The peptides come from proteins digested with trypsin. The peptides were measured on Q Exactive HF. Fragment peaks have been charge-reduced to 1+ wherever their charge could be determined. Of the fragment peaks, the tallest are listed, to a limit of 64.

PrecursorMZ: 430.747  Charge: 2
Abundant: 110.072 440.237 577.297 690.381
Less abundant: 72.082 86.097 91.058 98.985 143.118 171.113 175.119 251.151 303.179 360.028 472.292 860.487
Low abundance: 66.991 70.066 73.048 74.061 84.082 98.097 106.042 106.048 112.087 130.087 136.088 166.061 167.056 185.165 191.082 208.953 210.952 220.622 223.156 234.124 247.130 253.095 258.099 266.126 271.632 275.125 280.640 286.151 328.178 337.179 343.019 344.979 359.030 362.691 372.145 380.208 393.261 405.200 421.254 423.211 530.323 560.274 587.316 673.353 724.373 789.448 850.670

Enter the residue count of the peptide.
7 residues in total.

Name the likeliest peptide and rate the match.
#1 AVLHHQR - near certain

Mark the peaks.
Imm-V 72.082 | Imm-L/I 86.097 | Imm-H 110.072 | Imm-R-NH3 112.087 | a2 143.118 | b2 171.113 | y1 175.119 | LH-CO internal 223.156 | HH-CO internal 247.130 | LH internal 251.151 | HQ internal 266.126 | HH internal 275.125 | y4-NH3++ 280.640 | y2-NH3 286.151 | y2 303.179 | y5-NH3++ 337.179 | a4 393.261 | b4 421.254 | y3-NH3 423.211 | y3 440.237 | y4-NH3 560.274 | y4 577.297 | y5-NH3 673.353 | y5 690.381 | y6 789.448 | precursor 860.487

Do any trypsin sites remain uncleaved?
Zero.

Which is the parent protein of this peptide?
Phosphoserine phosphatase RsbU (rsbU1, A0ABY3YRT9), residues 526 to 532.

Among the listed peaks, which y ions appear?
y1, y2, y3, y4, y5 and y6.

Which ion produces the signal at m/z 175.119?
m/z: 175.119 | Ion: y1 | Description: the last residue (R), charge 1+